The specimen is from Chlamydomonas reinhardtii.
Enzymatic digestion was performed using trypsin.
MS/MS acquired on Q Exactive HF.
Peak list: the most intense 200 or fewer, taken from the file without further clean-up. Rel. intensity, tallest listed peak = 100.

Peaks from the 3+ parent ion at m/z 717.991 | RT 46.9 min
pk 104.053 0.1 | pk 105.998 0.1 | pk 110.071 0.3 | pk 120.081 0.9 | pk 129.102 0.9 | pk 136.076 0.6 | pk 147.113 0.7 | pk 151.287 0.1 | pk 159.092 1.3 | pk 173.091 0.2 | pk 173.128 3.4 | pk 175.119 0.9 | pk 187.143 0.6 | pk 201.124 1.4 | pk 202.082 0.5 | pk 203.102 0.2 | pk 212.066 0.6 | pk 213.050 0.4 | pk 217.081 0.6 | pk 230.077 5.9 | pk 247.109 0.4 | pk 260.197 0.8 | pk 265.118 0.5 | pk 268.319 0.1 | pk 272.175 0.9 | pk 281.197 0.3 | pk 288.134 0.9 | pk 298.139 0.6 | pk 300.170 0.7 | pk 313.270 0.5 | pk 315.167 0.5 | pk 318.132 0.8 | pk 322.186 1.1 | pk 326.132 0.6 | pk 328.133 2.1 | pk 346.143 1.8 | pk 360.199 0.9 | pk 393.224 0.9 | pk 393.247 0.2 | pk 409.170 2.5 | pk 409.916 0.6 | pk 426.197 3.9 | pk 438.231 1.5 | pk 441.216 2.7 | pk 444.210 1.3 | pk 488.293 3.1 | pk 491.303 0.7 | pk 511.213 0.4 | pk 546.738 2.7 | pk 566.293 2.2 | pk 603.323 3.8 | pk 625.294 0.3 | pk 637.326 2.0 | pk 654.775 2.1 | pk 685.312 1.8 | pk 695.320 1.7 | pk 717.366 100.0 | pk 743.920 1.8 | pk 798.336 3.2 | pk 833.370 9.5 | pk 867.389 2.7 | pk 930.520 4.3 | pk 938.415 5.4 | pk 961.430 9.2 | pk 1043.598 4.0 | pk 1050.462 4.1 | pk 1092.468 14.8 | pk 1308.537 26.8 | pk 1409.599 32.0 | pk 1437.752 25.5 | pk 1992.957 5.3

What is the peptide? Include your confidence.
DNLTLWTSEMQDDDKNRA
Match confidence: 99%

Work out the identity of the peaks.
[(360.199, "y3 +NRA"), (488.293, "y4 +K"), (603.323, "y5 +D"), (833.370, "y7 +DD"), (961.430, "y8 +Q"), (1092.468, "y9 +M"), (546.738, "y9^2"), (1308.537, "y11 +SE"), (654.775, "y11^2"), (1409.599, "y12 +T"), (798.336, "y13^2 +W"), (230.077, "b2 +DN"), (444.210, "b4 +LT"), (212.066, "b2-H2O"), (213.050, "b2-NH3"), (326.132, "b3-NH3"), (426.197, "b4-H2O"), (202.082, "a2"), (315.167, "a3"), (217.081, "SE internal"), (272.175, "LW-CO internal"), (288.134, "WT internal"), (300.170, "LW internal"), (104.053, "imm. M"), (159.092, "imm. W")]
Looks chimeric with: SLEYFSEVKEADDAGAFGSK/3 at m/z 717.33, with y1 147.113, b2 201.124, y4 438.231, y6 566.293, y7 637.326, y10 938.415